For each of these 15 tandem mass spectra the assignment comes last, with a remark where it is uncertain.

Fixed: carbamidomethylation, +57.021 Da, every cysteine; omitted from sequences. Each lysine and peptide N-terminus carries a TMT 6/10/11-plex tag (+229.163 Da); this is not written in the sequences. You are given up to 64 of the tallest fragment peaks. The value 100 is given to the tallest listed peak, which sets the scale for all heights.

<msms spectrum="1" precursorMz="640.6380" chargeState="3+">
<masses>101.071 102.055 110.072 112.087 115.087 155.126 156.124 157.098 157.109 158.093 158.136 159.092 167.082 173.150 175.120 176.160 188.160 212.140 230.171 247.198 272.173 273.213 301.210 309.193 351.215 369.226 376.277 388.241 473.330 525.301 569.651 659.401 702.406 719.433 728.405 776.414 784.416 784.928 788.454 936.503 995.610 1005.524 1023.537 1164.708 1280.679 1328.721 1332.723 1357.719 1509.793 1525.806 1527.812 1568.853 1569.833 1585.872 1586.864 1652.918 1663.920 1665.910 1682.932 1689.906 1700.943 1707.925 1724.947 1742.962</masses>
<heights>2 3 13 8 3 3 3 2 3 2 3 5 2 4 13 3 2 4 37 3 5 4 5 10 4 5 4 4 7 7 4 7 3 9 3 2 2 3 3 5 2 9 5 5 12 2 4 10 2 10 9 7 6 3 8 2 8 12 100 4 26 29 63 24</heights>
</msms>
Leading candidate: ASHWS[Phospho]RS[Phospho]PPRPPR
Posterior probability: 0.90
Explained intensity: 23% | Stretches of unproven order: W4-S7, P8-R10
Annotated peaks: {"110.07": "imm(H)", "112.09": "imm(R-NH3)", "157.11": "y1-H2O", "158.09": "y1-NH3", "159.09": "imm(W)", "175.12": "y1", "230.17": "cleaved tag", "272.17": "y2", "273.21": "a1", "301.21": "b1", "351.22": "y3-H2O", "369.23": "y3", "388.24": "b2", "525.30": "b3", "702.41": "y6-NH3", "719.43": "y6", "788.45": "y7-H3PO4", "936.50": "b6-H3PO4"}

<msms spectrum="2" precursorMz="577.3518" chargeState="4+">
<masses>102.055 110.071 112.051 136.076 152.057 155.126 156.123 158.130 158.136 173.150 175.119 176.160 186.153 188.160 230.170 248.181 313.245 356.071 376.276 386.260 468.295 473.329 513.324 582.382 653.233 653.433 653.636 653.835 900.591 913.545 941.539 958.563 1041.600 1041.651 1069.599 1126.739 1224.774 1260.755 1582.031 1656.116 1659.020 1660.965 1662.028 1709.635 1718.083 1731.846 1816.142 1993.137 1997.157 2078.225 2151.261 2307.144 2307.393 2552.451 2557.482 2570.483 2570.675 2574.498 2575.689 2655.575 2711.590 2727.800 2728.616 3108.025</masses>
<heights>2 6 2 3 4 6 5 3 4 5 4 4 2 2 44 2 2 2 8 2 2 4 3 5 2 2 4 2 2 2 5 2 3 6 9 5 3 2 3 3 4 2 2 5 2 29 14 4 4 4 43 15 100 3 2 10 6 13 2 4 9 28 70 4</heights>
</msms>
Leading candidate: CTCPALKGKVQK
Posterior probability: 0.90
Explained intensity: 12% | Stretches of unproven order: C1-T2, P4-Q11
Annotated peaks: {"230.17": "cleaved tag", "376.28": "y1", "1656.12": "y9", "1816.14": "y10"}

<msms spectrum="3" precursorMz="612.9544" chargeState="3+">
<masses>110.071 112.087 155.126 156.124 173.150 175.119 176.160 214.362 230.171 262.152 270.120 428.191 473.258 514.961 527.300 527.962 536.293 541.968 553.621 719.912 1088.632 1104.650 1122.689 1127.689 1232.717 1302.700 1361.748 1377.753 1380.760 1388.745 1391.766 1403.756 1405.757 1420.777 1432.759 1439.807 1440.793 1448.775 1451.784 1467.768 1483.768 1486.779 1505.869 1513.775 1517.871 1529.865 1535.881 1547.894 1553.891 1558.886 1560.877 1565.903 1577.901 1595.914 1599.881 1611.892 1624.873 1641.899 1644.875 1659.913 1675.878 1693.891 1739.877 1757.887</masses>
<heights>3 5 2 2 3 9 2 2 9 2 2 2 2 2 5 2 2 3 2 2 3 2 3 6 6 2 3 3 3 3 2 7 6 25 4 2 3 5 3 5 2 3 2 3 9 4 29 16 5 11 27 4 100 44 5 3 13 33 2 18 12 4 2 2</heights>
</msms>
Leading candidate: S[Phospho]SSKRY[Phospho]TM[Oxidation]SR
Posterior probability: 0.25
Other candidates: S[Phospho]SSKRYT[Phospho]M[Oxidation]SR (0.15); SS[Phospho]SKRY[Phospho]TM[Oxidation]SR (0.10); SSS[Phospho]KRY[Phospho]TM[Oxidation]SR (0.10)
Localization is not certain.
Annotated peaks (top candidate): {"112.09": "imm(R-NH3)", "175.12": "y1", "230.17": "cleaved tag", "262.15": "y2", "473.26": "b3-H3PO4"}

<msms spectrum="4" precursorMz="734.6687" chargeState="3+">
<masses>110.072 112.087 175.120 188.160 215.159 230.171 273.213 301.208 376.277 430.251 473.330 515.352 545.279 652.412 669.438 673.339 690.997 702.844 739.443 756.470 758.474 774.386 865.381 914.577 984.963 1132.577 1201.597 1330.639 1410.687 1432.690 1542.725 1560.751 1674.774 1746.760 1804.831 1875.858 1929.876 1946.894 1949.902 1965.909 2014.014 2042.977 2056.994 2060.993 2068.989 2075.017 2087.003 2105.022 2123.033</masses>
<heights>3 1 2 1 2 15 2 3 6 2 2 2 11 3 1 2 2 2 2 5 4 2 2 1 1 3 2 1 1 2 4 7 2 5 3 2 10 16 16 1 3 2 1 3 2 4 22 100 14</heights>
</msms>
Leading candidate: AEDQTES[Phospho]SCESHRK
Posterior probability: 0.90
Other candidates: AEDQTESS[Phospho]CESHRK (0.05)
Localization is not certain.
Explained intensity: 22% | Stretches of unproven order: E6-S7, S8-E10, H12-R13
Annotated peaks (top candidate): {"110.07": "imm(H)", "112.09": "imm(R-NH3)", "230.17": "cleaved tag", "273.21": "a1", "301.21": "b1", "376.28": "y1", "430.25": "b2", "515.35": "y2-NH3", "545.28": "b3", "652.41": "y3-NH3", "669.44": "y3", "673.34": "b4", "739.44": "y4-NH3", "756.47": "y4", "774.39": "b5", "1132.58": "y7", "1201.60": "y8-H3PO4", "1330.64": "y9-H3PO4", "1674.77": "y12-H3PO4"}

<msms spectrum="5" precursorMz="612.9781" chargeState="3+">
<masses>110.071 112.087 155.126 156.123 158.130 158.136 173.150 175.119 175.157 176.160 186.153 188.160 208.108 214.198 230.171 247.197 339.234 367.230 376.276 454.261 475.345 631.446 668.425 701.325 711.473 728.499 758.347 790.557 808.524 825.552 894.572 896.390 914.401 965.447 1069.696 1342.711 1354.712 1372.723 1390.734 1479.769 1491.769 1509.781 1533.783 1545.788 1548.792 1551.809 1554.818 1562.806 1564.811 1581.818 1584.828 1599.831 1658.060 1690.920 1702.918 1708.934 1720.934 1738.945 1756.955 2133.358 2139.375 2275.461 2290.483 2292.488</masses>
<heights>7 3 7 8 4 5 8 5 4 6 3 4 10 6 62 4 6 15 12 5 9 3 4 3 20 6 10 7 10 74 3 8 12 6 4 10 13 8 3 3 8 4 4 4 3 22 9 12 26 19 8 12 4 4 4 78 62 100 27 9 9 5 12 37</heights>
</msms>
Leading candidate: HSCSGSS[Phospho]PPRVK
Posterior probability: 0.85
Other candidates: HSCSGS[Phospho]SPPRVK (0.10)
Localization is not certain.
Explained intensity: 30% | Stretches of unproven order: C3-S4, S6-S7
Annotated peaks (top candidate): {"110.07": "imm(H)", "112.09": "imm(R-NH3)", "230.17": "cleaved tag", "339.23": "a1", "367.23": "b1", "376.28": "y1", "454.26": "b2", "475.35": "y2", "631.45": "y3", "701.33": "b4", "711.47": "y4-NH3", "728.50": "y4", "758.35": "b5", "808.52": "y5-NH3", "825.55": "y5", "894.57": "y6-H3PO4", "914.40": "b7-H3PO4", "1372.72": "y11-H3PO4"}

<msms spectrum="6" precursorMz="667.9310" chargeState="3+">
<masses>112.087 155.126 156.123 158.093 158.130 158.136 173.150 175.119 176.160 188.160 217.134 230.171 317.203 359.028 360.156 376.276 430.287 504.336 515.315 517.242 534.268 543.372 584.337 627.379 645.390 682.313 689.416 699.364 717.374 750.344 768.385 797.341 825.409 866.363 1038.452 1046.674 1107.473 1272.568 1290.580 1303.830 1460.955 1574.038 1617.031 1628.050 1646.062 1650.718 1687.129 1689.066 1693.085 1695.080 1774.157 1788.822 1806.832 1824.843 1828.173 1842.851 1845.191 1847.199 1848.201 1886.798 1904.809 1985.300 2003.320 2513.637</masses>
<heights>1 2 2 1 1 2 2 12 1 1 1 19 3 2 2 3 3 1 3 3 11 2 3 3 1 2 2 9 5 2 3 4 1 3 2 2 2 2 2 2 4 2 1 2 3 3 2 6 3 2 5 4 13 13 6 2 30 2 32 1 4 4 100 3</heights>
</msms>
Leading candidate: ERS[Phospho]DS[Phospho]GGSSSEPFDR
Posterior probability: 0.95
Explained intensity: 21% | Stretches of unproven order: E1-R2, G6-S9, S10-E11, P12-D14
Annotated peaks: {"112.09": "imm(R-NH3)", "158.09": "y1-NH3", "175.12": "y1", "230.17": "cleaved tag", "515.32": "b2", "517.24": "y4-NH3", "534.27": "y4", "584.34": "b3-H3PO4", "682.31": "b3", "699.36": "b4-H3PO4", "750.34": "y6", "797.34": "b4", "866.36": "b5-H3PO4", "1038.45": "y10", "1107.47": "y11-H3PO4"}

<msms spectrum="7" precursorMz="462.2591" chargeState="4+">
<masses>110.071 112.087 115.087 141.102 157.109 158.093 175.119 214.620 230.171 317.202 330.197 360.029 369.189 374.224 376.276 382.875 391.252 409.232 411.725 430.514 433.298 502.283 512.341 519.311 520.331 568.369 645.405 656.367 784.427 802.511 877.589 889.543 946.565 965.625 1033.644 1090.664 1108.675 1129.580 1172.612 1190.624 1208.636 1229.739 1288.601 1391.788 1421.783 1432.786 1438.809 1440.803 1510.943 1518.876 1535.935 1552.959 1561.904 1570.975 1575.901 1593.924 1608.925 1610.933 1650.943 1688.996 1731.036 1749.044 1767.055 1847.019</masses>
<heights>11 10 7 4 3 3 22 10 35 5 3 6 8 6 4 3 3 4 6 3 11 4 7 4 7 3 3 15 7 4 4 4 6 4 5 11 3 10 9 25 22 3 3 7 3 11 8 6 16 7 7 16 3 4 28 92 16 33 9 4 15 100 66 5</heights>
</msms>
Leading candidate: SGQRGS[Phospho]SKSGK
Posterior probability: 0.60
Other candidates: SGQRGSS[Phospho]KSGK (0.30)
Localization is not certain.
Annotated peaks (top candidate): {"112.09": "imm(R-NH3)", "230.17": "cleaved tag", "317.20": "b1", "374.22": "b2", "376.28": "y1", "433.30": "y2", "502.28": "b3", "520.33": "y3", "784.43": "b6-H3PO4", "877.59": "y4", "1033.64": "y6-H3PO4", "1090.66": "y7-H3PO4"}

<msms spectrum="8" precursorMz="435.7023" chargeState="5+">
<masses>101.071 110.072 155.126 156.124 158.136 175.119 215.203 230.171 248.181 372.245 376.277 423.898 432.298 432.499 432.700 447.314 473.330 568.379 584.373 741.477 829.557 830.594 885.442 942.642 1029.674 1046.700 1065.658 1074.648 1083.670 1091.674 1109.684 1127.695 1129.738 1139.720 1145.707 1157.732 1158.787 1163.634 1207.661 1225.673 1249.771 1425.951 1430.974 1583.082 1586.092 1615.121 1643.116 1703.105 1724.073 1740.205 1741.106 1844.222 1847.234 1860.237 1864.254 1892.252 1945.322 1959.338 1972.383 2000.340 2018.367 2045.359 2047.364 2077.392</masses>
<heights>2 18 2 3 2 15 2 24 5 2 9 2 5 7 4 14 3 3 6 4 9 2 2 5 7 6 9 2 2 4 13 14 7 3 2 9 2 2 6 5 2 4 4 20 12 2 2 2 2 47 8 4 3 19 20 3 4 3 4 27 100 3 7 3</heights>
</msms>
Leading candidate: KLLLKSLMLAK
Posterior probability: 0.90
Explained intensity: 12% | Stretches of unproven order: K1-M8
Annotated peaks: {"230.17": "cleaved tag", "376.28": "y1", "432.30": "p-NH3^5+", "432.50": "p-NH3^5+ 13C", "432.70": "p-NH3^5+ 13C2", "447.31": "y2", "1615.12": "b8"}

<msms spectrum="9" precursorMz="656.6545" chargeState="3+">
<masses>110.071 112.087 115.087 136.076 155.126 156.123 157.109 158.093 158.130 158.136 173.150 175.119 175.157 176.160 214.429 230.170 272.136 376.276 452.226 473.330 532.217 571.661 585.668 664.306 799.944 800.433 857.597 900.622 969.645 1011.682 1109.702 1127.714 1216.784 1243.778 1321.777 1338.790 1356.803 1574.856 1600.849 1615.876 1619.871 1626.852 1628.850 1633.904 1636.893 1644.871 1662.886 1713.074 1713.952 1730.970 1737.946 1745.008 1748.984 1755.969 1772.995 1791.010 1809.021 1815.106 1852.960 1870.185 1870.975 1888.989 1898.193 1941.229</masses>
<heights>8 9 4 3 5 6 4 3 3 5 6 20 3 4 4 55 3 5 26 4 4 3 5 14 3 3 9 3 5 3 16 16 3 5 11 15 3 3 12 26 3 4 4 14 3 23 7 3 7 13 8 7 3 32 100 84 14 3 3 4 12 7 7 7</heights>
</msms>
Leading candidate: GVKRS[Phospho]AS[Phospho]PDYNR
Posterior probability: 0.90
Explained intensity: 19% | Stretches of unproven order: G1-S7, P8-D9, Y10-N11
Annotated peaks: {"112.09": "imm(R-NH3)", "136.08": "imm(Y)", "157.11": "y1-H2O", "158.09": "y1-NH3", "175.12": "y1", "230.17": "cleaved tag", "272.14": "y2-NH3", "452.23": "y3", "664.31": "y5"}

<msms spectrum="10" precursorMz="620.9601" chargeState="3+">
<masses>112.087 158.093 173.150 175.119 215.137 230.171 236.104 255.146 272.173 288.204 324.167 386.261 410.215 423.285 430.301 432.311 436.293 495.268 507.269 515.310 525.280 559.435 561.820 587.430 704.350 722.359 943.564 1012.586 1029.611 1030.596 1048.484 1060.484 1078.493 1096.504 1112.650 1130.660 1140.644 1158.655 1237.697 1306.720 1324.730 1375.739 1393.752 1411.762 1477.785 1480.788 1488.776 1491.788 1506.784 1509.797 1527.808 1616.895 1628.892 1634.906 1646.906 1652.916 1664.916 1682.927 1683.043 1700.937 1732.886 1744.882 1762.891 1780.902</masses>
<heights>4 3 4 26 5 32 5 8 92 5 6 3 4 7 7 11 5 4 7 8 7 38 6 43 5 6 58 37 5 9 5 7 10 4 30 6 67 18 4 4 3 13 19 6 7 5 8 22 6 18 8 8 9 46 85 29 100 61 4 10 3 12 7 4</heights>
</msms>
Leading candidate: KPSGDSQPS[Phospho]S[Phospho]PR
Posterior probability: 0.95
Explained intensity: 41% | Stretches of unproven order: P2-S3, G4-D5, P8-S10
Annotated peaks: {"112.09": "imm(R-NH3)", "158.09": "y1-NH3", "175.12": "y1", "230.17": "cleaved tag", "255.15": "y2-NH3", "272.17": "y2", "386.26": "b3^2+", "559.44": "a1", "587.43": "b1", "943.56": "b5", "1012.59": "b6-H2O", "1030.60": "b6", "1130.66": "a7", "1140.64": "b7-H2O", "1158.66": "b7", "1237.70": "b8-H2O", "1324.73": "b9-H3PO4"}

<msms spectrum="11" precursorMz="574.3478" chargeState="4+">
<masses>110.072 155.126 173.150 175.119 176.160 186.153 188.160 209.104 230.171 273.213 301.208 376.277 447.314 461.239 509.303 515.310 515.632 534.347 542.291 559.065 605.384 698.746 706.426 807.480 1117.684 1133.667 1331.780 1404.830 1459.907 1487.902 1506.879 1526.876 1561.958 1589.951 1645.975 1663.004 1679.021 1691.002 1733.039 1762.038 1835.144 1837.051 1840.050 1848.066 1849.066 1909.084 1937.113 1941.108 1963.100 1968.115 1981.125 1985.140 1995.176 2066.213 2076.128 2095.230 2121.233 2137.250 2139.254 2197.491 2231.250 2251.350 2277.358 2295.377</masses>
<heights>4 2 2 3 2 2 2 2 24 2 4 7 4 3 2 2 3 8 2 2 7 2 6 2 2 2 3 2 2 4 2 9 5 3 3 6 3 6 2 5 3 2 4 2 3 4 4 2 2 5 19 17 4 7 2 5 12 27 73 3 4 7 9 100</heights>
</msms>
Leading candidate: ACPKKTNTTASAK
Posterior probability: 0.90
Explained intensity: 16% | Stretches of unproven order: P3-N7
Annotated peaks: {"230.17": "cleaved tag", "273.21": "a1", "301.21": "b1", "376.28": "y1", "447.31": "y2", "461.24": "b2", "534.35": "y3", "605.38": "y4", "706.43": "y5", "807.48": "y6", "1459.91": "a7", "1487.90": "b7", "1848.07": "b11", "1849.07": "b11 13C"}

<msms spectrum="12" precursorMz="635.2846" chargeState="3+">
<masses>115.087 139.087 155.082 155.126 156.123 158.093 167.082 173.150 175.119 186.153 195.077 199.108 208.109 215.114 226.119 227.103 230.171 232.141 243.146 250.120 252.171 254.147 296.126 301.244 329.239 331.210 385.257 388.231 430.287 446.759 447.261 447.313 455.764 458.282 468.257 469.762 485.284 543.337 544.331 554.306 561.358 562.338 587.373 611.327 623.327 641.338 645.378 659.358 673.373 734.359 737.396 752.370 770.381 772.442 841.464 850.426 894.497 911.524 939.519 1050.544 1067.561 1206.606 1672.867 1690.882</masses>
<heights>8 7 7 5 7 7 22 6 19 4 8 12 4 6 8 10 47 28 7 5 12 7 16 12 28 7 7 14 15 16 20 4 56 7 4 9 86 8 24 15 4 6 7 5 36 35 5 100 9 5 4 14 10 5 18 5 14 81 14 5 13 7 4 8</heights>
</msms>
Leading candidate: VTNDIS[Phospho]PESS[Phospho]PGVGR
Posterior probability: 0.98
Explained intensity: 49% | Stretches of unproven order: S6-S10
Annotated peaks: {"155.08": "int(PG)", "158.09": "y1-NH3", "175.12": "y1", "199.11": "int(PE-CO)", "215.11": "y2-NH3", "227.10": "int(PE)", "230.17": "cleaved tag", "232.14": "y2", "243.15": "y5^2+", "301.24": "a1", "329.24": "b1", "331.21": "y3", "388.23": "y4", "430.29": "b2", "468.26": "y5-NH3", "485.28": "y5", "544.33": "b3", "554.31": "y6-H3PO4", "659.36": "b4", "770.38": "y8-H3PO4", "772.44": "b5", "841.46": "b6-H3PO4", "1067.56": "b8-H3PO4"}

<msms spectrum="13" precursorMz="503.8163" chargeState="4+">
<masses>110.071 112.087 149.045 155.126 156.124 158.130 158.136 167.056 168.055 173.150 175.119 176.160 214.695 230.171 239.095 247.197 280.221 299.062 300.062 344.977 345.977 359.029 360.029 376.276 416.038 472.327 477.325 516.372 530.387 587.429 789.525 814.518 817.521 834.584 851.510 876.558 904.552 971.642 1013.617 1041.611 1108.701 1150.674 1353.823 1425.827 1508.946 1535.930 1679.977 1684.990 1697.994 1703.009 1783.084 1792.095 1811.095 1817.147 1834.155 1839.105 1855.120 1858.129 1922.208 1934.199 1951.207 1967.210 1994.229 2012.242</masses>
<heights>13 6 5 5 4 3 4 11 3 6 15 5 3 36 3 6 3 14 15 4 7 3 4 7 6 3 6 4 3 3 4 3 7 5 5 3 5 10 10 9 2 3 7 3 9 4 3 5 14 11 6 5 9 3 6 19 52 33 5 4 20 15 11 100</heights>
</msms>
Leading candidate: KTESHHKTK
Posterior probability: 0.90
Explained intensity: 37% | Stretches of unproven order: T2-E3
Annotated peaks: {"110.07": "imm(H)", "230.17": "cleaved tag", "376.28": "y1", "477.33": "y2", "587.43": "b1", "789.53": "a3", "817.52": "b3", "834.58": "y3", "876.56": "a4", "904.55": "b4", "971.64": "y4", "1013.62": "a5", "1041.61": "b5", "1108.70": "y5", "1425.83": "y8", "1535.93": "b7", "2012.24": "p"}

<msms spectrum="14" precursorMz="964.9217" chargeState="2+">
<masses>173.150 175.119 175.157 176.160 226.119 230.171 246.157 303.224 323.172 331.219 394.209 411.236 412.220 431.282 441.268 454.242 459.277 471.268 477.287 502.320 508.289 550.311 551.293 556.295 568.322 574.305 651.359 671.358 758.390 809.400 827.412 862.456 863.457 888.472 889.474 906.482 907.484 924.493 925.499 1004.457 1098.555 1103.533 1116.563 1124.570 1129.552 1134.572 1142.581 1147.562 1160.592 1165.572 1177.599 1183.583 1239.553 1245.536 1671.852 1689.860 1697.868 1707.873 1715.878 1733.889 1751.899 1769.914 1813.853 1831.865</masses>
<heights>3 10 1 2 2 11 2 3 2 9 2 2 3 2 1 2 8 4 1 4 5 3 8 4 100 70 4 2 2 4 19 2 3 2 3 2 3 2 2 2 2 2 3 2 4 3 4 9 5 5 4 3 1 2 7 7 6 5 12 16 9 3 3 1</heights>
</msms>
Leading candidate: TQDPSS[Phospho]PGTT[Phospho]PPQAR
Posterior probability: 0.95
Explained intensity: 62% | Stretches of unproven order: P7-T10, P12-Q13
Annotated peaks: {"175.12": "y1", "226.12": "int(PQ)", "230.17": "cleaved tag", "246.16": "y2", "303.22": "a1", "323.17": "int(PPQ)", "331.22": "b1", "394.21": "int(PPQA)", "431.28": "a2", "441.27": "b2-H2O", "454.24": "y4-NH3", "459.28": "b2", "471.27": "y4", "551.29": "y5-NH3", "556.30": "b3-H2O", "568.32": "y5", "574.31": "b3", "651.36": "y6-H3PO4", "671.36": "b4", "758.39": "b5", "827.41": "b6-H3PO4", "906.48": "y9-H3PO4", "1004.46": "y9"}

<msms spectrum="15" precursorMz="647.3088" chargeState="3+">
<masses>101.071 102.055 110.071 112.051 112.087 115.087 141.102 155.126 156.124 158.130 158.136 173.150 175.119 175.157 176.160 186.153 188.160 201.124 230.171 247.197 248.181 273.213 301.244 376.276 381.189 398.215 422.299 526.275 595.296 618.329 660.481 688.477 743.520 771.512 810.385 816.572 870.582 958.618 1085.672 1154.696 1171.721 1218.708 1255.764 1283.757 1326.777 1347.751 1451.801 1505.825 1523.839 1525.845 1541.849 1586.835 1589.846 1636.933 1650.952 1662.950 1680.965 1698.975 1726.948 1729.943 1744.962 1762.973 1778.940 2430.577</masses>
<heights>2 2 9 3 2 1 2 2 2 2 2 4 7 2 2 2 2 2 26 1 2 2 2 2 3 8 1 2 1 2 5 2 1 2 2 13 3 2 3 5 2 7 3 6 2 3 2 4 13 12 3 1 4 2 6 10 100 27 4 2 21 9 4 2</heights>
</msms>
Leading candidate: TKM[Oxidation]VSQS[Phospho]QPGS[Phospho]R
Posterior probability: 0.60
Other candidates: TKM[Oxidation]VS[Phospho]QSQPGS[Phospho]R (0.30)
Localization is not certain.
Annotated peaks (top candidate): {"101.07": "imm(Q)", "112.09": "imm(R-NH3)", "175.12": "y1", "230.17": "cleaved tag", "398.22": "y4-H3PO4", "526.28": "y5-H3PO4", "660.48": "a2", "688.48": "b2", "771.51": "b3-CH4SO", "870.58": "b4-CH4SO", "1085.67": "b6-CH4SO", "1218.71": "b7-H3PO4"}

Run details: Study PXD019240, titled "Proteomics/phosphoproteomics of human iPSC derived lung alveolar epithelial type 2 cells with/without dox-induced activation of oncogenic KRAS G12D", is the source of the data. The sample is from Homo sapiens. Digested with trypsin. Mass spectrometer: Q Exactive HF-X. Multiply charged fragments may be listed at their singly charged m/z, since the data were charge-deconvoluted.